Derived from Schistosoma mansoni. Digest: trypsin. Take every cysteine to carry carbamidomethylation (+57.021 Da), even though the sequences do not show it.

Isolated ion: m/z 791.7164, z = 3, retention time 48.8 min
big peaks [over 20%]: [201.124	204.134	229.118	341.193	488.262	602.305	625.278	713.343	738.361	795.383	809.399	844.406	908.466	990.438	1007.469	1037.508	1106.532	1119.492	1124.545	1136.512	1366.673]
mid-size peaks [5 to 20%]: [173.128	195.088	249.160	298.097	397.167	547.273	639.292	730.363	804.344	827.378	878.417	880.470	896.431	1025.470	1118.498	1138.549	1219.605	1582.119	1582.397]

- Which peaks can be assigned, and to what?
  int HG at 195.088 | a2 at 201.124 | y2 at 204.134 | b2 at 229.118 | int CH at 298.097 | y3 at 341.193 | int VCH at 397.167 | y4 at 488.262 | y5 at 602.305 | b5 at 625.278 | y6-NH3 at 713.343 | y6 at 730.363 | b6 at 738.361 | b7 at 795.383 | y7-NH3 at 827.378 | y7 at 844.406 | a8 at 880.470 | b8 at 908.466 | y8-NH3 at 990.438 | y8 at 1007.469 | b9 at 1037.508 | b10-H2O at 1106.532 | y9-H2O at 1118.498 | y9-NH3 at 1119.492 | b10 at 1124.545 | y9 at 1136.512 | b11-H2O at 1219.605 | b12 at 1366.673

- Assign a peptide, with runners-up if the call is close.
  VEVCHLGLESLEYNQNFHGK, 0.99

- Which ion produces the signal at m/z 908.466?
  Peak at m/z 908.466, assigned b8: the first 8 residues (VEVCHLGL), charge 1+.